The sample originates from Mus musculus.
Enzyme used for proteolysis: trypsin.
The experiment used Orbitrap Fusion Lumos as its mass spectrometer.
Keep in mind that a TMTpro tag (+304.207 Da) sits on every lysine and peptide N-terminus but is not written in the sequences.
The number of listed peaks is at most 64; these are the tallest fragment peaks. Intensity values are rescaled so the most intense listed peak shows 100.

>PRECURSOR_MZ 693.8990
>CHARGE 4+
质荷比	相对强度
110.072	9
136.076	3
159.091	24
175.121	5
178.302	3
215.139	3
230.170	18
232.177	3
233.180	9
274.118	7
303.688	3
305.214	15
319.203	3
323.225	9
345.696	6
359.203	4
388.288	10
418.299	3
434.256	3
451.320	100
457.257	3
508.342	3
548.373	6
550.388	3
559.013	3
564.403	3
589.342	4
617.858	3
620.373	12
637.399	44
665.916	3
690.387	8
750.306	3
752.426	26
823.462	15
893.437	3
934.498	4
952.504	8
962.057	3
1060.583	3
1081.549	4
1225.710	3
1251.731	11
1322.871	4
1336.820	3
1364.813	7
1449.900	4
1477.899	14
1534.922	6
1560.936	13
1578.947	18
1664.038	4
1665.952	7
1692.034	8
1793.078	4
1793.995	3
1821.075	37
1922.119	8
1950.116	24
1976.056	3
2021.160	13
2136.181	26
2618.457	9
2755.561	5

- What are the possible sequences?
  {"RNDKELLTLEEADWK": 0.99}

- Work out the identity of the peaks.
  451.320 (y1), 637.399 (y2), 319.203 (y2^2+), 752.426 (y3), 823.462 (y4), 952.504 (y5), 1081.549 (y6), 690.387 (b3), 345.696 (b3^2+), 1251.731 (b5), 1364.813 (b6), 1477.899 (b7), 1578.947 (b8), 1692.034 (b9), 1821.075 (b10), 1950.116 (b11), 2021.160 (b12), 2136.181 (b13), 620.373 (y2-17), 934.498 (y5-18), 617.858 (b5-17^2+), 1560.936 (b8-18), 1336.820 (a6), 1449.900 (a7), 1664.038 (a9), 1793.078 (a10), 1922.119 (a11), 215.139 (internal-LT), 159.091 (immonium W), 305.214 (cleaved tag)

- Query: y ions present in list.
  y1, y2, y3, y4, y5 and y6.